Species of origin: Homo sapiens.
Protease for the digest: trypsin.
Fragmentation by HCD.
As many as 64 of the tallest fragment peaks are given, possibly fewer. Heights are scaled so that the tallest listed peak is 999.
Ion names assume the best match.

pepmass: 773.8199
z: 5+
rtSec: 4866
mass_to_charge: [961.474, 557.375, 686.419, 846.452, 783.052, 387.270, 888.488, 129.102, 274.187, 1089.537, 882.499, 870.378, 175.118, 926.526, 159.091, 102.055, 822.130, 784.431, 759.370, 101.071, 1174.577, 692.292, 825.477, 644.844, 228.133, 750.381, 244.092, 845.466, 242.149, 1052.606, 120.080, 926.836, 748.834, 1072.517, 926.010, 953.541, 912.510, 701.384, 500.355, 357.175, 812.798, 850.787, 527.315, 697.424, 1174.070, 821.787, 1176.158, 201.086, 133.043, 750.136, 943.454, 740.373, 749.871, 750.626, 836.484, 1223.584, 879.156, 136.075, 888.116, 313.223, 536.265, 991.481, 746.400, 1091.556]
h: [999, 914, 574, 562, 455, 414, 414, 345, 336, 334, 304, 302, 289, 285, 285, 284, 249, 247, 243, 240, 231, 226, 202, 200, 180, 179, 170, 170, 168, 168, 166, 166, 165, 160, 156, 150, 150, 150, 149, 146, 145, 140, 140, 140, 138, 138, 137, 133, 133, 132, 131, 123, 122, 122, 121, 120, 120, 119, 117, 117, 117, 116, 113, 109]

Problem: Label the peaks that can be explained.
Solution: 101.07 is imm Q, 102.06 is imm E, 133.04 is imm C(cam), 175.12 is y1, 201.09 is internal AE, 228.13 is internal QV, 242.15 is internal LQ, 244.09 is internal QD, 274.19 is y2, 357.18 is internal LQD, 387.27 is y3, 500.36 is y4, 536.27 is y9-18^2, 557.38 is y5, 686.42 is y6, 746.40 is b20^3, 749.87 is y13-17^2, 821.79 is b22^3, 825.48 is b8, 845.47 is b23^3, 846.45 is y7, 882.50 is b16^2, 888.49 is b24^3, 926.01 is b17^2, 943.45 is y8-18, 953.54 is b9, 961.47 is y8, 1052.61 is b10, 1072.52 is y9-17, 1089.54 is y9

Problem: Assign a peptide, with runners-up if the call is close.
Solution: KILQDGGLQVVEKQNLSKEELIAELQDC(cam)EGLIVR (confidence 99%)